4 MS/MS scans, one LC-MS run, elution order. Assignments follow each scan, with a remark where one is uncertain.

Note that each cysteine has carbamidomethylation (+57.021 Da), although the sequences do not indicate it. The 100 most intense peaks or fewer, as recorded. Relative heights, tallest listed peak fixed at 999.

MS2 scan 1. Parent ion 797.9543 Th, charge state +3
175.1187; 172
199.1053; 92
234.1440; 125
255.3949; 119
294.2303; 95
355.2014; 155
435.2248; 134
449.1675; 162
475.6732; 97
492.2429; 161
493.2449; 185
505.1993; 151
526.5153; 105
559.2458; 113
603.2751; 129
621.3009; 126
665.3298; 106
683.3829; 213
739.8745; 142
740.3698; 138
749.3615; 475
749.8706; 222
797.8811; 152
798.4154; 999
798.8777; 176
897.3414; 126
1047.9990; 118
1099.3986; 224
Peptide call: [+42.0106]-MHGHGGYDSDFS[+79.9663]DDEQGGGSSK
Probability correct: 85%
Peak identities: 234.1440 -> y2, 435.2248 -> y5, 449.1675 -> b8 2+, 492.2429 -> y6, 505.1993 -> b4, 603.2751 -> y7-NH3, 897.3414 -> b8, 1099.3986 -> b10

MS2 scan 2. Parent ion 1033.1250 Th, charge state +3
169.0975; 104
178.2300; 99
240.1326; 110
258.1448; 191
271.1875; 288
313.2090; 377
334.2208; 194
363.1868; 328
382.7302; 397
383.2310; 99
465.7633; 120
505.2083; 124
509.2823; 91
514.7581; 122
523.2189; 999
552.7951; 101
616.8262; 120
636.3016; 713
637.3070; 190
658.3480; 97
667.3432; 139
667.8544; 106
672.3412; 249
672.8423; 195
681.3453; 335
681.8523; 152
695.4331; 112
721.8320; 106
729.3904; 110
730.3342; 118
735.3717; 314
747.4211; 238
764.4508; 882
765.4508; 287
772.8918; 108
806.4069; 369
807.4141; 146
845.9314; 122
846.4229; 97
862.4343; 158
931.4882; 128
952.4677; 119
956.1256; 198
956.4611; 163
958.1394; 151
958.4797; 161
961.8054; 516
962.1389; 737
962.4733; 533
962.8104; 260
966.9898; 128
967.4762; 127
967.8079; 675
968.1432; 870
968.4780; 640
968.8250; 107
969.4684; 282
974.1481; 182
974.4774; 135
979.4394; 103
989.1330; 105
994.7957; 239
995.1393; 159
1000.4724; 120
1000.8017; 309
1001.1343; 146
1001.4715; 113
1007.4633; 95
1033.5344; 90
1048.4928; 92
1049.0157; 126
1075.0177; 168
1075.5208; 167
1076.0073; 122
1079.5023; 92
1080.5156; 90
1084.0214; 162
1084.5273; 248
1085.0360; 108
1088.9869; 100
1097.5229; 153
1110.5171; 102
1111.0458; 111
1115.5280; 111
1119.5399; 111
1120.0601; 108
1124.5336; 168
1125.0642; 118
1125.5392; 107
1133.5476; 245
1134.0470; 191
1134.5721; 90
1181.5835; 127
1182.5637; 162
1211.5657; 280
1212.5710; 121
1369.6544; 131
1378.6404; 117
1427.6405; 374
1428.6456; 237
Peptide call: RRPVSVS[+79.9663]PS[+79.9663]SSQEISENQYAVICSEK
Probability correct: 65%
Other contenders: RRPVSVS[+79.9663]PSSS[+79.9663]QEISENQYAVICSEK, 15%; RRPVSVS[+79.9663]PSS[+79.9663]SQEISENQYAVICSEK, 15%
Peak identities under the best match: 258.1448 -> y2-H2O, 313.2090 -> b2, 363.1868 -> y3, 382.7302 -> b7-H3PO4 2+, 383.2310 -> int PVSV, 505.2083 -> y4-H2O, 514.7581 -> b9-H3PO4 2+, 523.2189 -> y4, 636.3016 -> y5, 637.3070 -> y5 iso1, 695.4331 -> b6, 730.3342 -> b13-H3PO4 2+, 735.3717 -> y6, 764.4508 -> b7-H3PO4, 765.4508 -> b7-H3PO4 iso1, 806.4069 -> y7, 807.4141 -> y7 iso1, 862.4343 -> b7, 969.4684 -> y8, 1000.4724 -> precursor-H3PO4 3+, 1000.8017 -> precursor-H3PO4 3+ iso1, 1001.1343 -> precursor-H3PO4 3+ iso2, 1001.4715 -> precursor-H3PO4 3+ iso3, 1079.5023 -> y9-H2O, 1097.5229 -> y9, 1115.5280 -> b10-H3PO4, 1182.5637 -> b21-H3PO4 2+, 1211.5657 -> y10, 1212.5710 -> y10 iso1, 1427.6405 -> y12, 1428.6456 -> y12 iso1

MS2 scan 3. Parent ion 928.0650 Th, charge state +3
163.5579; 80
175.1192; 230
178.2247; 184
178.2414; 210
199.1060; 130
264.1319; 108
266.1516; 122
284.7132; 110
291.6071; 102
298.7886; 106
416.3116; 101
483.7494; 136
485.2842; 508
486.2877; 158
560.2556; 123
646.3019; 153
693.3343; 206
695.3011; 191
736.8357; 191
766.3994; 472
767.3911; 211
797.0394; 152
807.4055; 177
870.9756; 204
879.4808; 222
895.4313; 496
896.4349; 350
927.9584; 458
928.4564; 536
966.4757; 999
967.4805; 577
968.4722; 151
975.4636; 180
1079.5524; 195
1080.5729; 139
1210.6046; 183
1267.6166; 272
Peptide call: TPS[+79.9663]ELHNDNFS[+79.9663]LSTIAEGSHPNVR
Probability correct: 30%
Other contenders: TPS[+79.9663]ELHNDNFSLS[+79.9663]TIAEGSHPNVR, 20%; TPSELHNDNFS[+79.9663]LS[+79.9663]TIAEGSHPNVR, 15%; T[+79.9663]PSELHNDNFS[+79.9663]LSTIAEGSHPNVR, 5%
Peak identities under the best match: 175.1192 -> y1, 199.1060 -> b2, 483.7494 -> y9 2+, 485.2842 -> y4, 486.2877 -> y4 iso1, 766.3994 -> y7, 895.4313 -> y8, 896.4349 -> y8 iso1, 966.4757 -> y9, 967.4805 -> y9 iso1, 1079.5524 -> y10, 1267.6166 -> y12

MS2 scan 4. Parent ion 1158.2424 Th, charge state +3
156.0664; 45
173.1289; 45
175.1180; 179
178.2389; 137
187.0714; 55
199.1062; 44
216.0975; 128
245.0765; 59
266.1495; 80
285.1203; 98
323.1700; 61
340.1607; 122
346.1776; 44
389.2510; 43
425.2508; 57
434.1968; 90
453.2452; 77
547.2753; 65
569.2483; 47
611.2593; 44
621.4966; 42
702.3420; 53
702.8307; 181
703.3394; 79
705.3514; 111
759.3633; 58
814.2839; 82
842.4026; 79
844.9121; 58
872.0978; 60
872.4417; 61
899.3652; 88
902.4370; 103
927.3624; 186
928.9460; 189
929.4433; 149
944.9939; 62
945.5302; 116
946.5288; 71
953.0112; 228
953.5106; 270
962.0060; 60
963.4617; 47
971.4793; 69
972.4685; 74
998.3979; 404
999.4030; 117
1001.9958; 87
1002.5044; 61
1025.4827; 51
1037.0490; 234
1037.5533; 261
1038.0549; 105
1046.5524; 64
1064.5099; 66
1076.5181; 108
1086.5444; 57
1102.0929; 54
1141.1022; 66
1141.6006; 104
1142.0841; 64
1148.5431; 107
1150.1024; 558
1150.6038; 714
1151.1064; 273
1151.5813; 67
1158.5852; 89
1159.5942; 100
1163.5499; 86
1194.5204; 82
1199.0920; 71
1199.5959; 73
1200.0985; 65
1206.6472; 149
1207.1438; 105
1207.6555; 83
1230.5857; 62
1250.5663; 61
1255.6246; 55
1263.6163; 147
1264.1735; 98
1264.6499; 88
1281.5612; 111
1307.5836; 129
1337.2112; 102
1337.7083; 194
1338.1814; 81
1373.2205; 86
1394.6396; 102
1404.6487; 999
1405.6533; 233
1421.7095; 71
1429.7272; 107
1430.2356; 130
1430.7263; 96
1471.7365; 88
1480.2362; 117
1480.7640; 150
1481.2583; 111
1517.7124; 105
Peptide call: SQSLTNAFNLPEPAPPRPSLS[+79.9663]QDEVKAETIR
Probability correct: 45%
Other contenders: SQSLTNAFNLPEPAPPRPS[+79.9663]LSQDEVKAETIR, 45%
Peak identities under the best match: 175.1180 -> y1, 216.0975 -> b2, 266.1495 -> int PAP, 285.1203 -> b3-H2O, 389.2510 -> y3, 702.3420 -> b7, 902.4370 -> b17-NH3 2+, 945.5302 -> y8, 946.5288 -> y8 iso1, 953.0112 -> y17-H3PO4 2+, 953.5106 -> y17-H3PO4 2+ iso1, 963.4617 -> b9, 1001.9958 -> y17 2+, 1002.5044 -> y17 2+ iso1, 1037.0490 -> y19-H3PO4 2+, 1037.5533 -> y19-H3PO4 2+ iso1, 1038.0549 -> y19-H3PO4 2+ iso2, 1076.5181 -> b10, 1086.5444 -> y29 3+, 1150.1024 -> y21-H3PO4 2+, 1150.6038 -> y21-H3PO4 2+ iso1, 1151.1064 -> y21-H3PO4 2+ iso2, 1199.0920 -> y21 2+, 1199.5959 -> y21 2+ iso1, 1200.0985 -> y21 2+ iso2, 1206.6472 -> y22-H3PO4 2+, 1207.1438 -> y22-H3PO4 2+ iso1, 1207.6555 -> y22-H3PO4 2+ iso2, 1255.6246 -> y22 2+, 1337.2112 -> y24-H3PO4 2+, 1337.7083 -> y24-H3PO4 2+ iso1, 1421.7095 -> y25 2+, 1429.7272 -> y26-H3PO4 2+, 1430.2356 -> y26-H3PO4 2+ iso1, 1430.7263 -> y26-H3PO4 2+ iso2, 1480.2362 -> y27-H3PO4 2+

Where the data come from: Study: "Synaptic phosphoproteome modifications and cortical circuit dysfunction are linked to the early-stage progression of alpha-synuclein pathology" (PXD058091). The sample was taken from Mus musculus. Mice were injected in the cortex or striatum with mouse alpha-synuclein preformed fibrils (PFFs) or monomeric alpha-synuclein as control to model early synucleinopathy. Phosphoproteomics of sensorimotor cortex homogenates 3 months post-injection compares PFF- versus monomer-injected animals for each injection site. Recorded for this sample: strain: C57; material: sensorimotor cortex homogenate; treatment: alpha-synuclein preformed fibrils; time: 3 months post-injection; extract: phosphopeptide enrichment (PolyMAC). Protein digestion was performed with trypsin. Mass spectrometer: Orbitrap Fusion Lumos. Fragmentation method: HCD.